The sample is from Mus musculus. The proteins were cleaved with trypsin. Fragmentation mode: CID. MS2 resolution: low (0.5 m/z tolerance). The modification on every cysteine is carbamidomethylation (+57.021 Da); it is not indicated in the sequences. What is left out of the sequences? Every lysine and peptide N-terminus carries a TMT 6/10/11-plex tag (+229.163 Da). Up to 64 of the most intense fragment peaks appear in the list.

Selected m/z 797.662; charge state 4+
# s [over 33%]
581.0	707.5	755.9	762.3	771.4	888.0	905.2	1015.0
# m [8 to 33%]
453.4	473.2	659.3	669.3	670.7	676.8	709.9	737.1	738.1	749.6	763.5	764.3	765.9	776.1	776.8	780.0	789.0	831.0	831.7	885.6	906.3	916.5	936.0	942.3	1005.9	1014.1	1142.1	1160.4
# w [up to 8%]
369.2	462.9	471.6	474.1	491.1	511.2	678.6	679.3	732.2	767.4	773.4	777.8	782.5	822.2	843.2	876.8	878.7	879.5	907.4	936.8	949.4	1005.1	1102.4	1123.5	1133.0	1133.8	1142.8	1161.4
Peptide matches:
#1 ATAPVSSVCSQTN[+0.9840]GALGPVPSAPAPEPAAPR - good, 85%
Modifications: deamidation on N13
Calculated monoisotopic mass: 3186.6182 Da
Backbone bonds with an ion: 13 of 30
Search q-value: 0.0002
Taxon: Mus musculus
Measured neutral mass: 3186.619 Da
Stretches of unproven order: A1-A3, P4-V5, S6-V8, S10-Q11, N13-A15, P18-V19, P20-A22, P23-A24, P25-E26, P27-R31
Peak annotations: 369.2 y7++; 453.4 y9++; 473.2 b3; 474.1 b3 M+1; 511.2 y5; 581.0 y12++; 669.3 b5; 707.5 y15++; 764.3 y16++; 831.7 b15++; 885.6 y19++; 888.0 b16++; 905.2 y9; 906.3 y9 M+1; 916.5 b17++; 936.0 y20++; 1015.0 b19++; 1102.4 b9; 1123.5 y23++; 1133.0 b22-H2O++; 1142.1 b22++; 1160.4 y12; 1161.4 y12 M+1